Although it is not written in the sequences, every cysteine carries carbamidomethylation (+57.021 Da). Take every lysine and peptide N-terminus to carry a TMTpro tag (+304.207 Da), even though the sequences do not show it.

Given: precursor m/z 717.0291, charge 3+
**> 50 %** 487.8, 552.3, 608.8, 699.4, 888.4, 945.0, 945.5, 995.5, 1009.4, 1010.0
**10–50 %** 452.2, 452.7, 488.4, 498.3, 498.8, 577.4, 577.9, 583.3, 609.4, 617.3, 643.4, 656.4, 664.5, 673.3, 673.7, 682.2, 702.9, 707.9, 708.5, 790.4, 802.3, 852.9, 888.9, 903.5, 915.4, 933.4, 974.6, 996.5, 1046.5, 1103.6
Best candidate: LEQDLAELDDEEALEL, high
Elemental formula: C86[13C]7H150N18[15N]2O37
Monoisotopic mass: 2148.0646 Da
Error: +0.4 ppm
Share of listed intensity explained: 33%
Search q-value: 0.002
From protein: Ribosome-binding ATPase YchF (ychF, A0A291QEH1)
Position in protein: 239-254
Taxon: Streptomyces formicae
Termini: one end was not made by the enzyme
Peak annotations: b8++ 608.8, b4 790.4, b12++ 852.9, b13++ 888.4, b5 903.5, y8 933.4, b14++ 945.0, b6 974.6, b15++ 1009.4, y9 1046.5, b7 1103.6

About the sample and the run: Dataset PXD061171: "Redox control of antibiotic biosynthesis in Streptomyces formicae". Sample from Streptomyces formicae. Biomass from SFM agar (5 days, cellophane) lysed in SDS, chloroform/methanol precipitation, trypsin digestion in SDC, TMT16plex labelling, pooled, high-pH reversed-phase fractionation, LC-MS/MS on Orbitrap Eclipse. Experimental condition: material: whole-cell biomass; medium: SFM agar; time: 5 days growth. Proteins were subjected to digestion with trypsin. Peptides were fragmented with CID and the spectra were recorded on Orbitrap Eclipse. The fragment scans are low resolution (about ±0.5 m/z).